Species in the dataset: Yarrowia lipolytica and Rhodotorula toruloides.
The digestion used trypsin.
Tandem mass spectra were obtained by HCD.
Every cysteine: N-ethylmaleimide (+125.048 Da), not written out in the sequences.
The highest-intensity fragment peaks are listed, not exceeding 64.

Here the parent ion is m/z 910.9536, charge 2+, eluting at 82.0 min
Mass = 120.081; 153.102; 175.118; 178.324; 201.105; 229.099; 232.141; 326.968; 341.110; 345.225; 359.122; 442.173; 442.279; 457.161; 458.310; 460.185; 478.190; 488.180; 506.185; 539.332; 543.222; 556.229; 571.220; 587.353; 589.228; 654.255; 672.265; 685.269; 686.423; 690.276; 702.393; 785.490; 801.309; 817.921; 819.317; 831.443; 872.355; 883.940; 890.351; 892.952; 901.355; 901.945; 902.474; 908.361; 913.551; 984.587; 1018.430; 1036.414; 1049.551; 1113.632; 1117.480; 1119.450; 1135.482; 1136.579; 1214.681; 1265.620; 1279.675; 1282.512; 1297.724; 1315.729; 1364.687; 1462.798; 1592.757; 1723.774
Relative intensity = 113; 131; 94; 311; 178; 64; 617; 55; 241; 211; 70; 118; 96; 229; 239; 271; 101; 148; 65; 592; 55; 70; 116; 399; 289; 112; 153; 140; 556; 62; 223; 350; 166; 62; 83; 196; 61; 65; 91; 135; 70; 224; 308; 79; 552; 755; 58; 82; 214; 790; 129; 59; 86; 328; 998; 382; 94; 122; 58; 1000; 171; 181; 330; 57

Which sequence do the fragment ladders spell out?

Converting the precursor at m/z 910.9536 (2+) to neutral mass gives 1819.893 Da.

We read the y series from the C-terminus, starting from water plus a proton (19.018):
y1 175.118: +156.100 = R
y2 232.141: +57.023 = G
y3 345.225: +113.084 = L/I
y4 458.310: +113.085 = L/I
y5 587.353: +129.043 = E
y6 686.423: +99.070 = V
y7 785.490: +99.067 = V
y8 913.551: +128.061 = Q
y9 984.587: +71.036 = A
y10 1113.632: +129.045 = E
y11 1214.681: +101.049 = T
y12 1315.729: +101.048 = T
y13 1462.798: +147.069 = F
Last y -> MH+ (whole peptide): 358.10 = an unassigned stretch

The b-ion series, read from the N-terminus, with a start of 1.007 (one proton):
b? 359.122: +358.115 = an unassigned stretch
b? 506.185: +147.063 = F
b? 908.361: +402.176 = an unassigned stretch
b? 1036.414: +128.053 = Q
b? 1135.482: +99.068 = V

Combined: {358.115}FTTEAQVVELLGR. These steps give only the mass of each gap. Read L as L or I.

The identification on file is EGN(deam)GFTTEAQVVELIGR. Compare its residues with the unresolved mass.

- EGN(deam)G: calculated 358.112, observed 358.115
The whole peptide comes to 1819.895 Da, against 1819.893 measured.

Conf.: 98%
Assignments: 175.118 (y1); 232.141 (y2); 345.225 (y3); 458.310 (y4); 587.353 (y5); 686.423 (y6); 785.490 (y7); 913.551 (y8); 984.587 (y9); 1113.632 (y10); 1214.681 (y11); 1315.729 (y12); 1462.798 (y13); 817.921 (y15++); 359.122 (b4); 506.185 (b5); 908.361 (b9); 1036.414 (b10); 1135.482 (b11); 1297.724 (y12-H2O); 341.110 (b4-H2O); 488.180 (b5-H2O); 589.228 (b6-H2O); 690.276 (b7-H2O); 819.317 (b8-H2O); 890.351 (b9-H2O); 1117.480 (b11-H2O); 901.945 (parent-H2O++); 120.081 (immonium F)